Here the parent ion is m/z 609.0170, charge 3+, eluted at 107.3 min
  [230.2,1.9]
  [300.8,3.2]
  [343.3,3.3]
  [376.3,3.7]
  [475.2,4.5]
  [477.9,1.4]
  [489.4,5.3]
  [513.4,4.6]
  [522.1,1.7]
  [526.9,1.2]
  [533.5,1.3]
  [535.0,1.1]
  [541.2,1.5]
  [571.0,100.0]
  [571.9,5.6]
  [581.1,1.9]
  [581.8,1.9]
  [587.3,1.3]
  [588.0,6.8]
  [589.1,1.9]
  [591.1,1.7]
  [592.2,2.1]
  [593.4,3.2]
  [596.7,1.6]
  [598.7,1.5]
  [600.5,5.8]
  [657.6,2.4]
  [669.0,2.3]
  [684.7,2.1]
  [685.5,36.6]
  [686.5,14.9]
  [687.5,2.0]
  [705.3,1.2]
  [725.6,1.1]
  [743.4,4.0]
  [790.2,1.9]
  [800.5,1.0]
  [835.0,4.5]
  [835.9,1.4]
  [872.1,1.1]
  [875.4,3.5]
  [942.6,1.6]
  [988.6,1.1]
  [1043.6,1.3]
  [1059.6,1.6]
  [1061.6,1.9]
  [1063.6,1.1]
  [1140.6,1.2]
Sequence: [+229.1629]-VRDC[+57.0215]PPADPVIK[+229.1629]
Chance of being right: 0.99
PTMs: a TMT 6/10/11-plex tag on the N-terminus, carbamidomethylation on C4 and a TMT 6/10/11-plex tag on K12; Formula: C75[13C]8H139N19[15N]2O22S; Calculated mass: 1824.0333 Da; Explained intensity: 71%; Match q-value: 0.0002; Source protein: Glutathione S-transferase theta-1 (Gstt1, Q01579); Species: Rattus norvegicus
Matched peaks:
300.8 → b3^2
343.3 → y4^2
376.3 → y1
489.4 → y2
513.4 → b7^2
571.0 → b8^2
600.5 → b3
669.0 → b10^2
685.5 → y4
686.5 → y4 isotope
743.4 → b4-17

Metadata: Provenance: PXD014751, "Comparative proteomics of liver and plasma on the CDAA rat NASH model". Organism(s): Rattus norvegicus. The sample: strain: Han Wistar (RjHan:WI); time: 12 weeks on diet; diet: CDAA and CSAA animals mixed in one TMT plex. Peptides were produced with trypsin as the protease. Spectra were acquired by CID fragmentation; the instrument was Orbitrap Fusion Lumos. Expect fragment mass errors of up to 0.5 m/z.